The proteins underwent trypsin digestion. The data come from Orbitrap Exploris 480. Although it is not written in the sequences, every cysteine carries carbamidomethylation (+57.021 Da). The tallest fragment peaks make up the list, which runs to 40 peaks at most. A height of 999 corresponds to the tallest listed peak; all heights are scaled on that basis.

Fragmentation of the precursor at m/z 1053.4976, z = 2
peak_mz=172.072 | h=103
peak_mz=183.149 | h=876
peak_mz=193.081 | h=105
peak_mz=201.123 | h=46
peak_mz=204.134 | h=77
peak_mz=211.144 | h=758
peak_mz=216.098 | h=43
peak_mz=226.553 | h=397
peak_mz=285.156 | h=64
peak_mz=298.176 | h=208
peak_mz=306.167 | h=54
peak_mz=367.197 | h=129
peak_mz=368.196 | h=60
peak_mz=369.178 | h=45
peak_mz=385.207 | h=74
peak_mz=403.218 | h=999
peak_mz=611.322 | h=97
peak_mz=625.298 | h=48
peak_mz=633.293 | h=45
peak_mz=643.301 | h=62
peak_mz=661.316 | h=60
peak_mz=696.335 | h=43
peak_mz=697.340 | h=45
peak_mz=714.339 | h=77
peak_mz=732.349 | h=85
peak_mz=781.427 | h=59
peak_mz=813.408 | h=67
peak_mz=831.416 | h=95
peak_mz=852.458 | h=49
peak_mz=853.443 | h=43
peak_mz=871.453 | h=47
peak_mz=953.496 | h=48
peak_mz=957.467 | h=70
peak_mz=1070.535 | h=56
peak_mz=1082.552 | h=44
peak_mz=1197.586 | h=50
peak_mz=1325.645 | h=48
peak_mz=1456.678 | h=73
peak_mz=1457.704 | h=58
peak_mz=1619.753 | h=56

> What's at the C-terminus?
Lysine, K.

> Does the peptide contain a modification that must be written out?
No modifications to list.

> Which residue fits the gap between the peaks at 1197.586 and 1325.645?
The peaks are 128.059 apart, matching glutamine (Q) with residue mass 128.059.

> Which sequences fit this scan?
* GNLTTYMQDETAGIMLYGK - secure, 99%

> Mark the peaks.
172.072 [b(2)] | 204.134 [y(2)] | 285.156 [b(3)] | 367.197 [y(3)] | 368.196 [b(4)-H2O] | 369.178 [b(4)-NH3] | 611.322 [y(5)] | 633.293 [b(6)-NH3] | 781.427 [y(7)] | 852.458 [y(8)] | 1082.552 [y(10)] | 1197.586 [y(11)] | 1325.645 [y(12)] | 1456.678 [y(13)] | 1619.753 [y(14)]

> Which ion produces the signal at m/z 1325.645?
The ion at m/z 1325.645 is y(12), corresponding to the last 12 residues (QDETAGIMLYGK), charge 1+.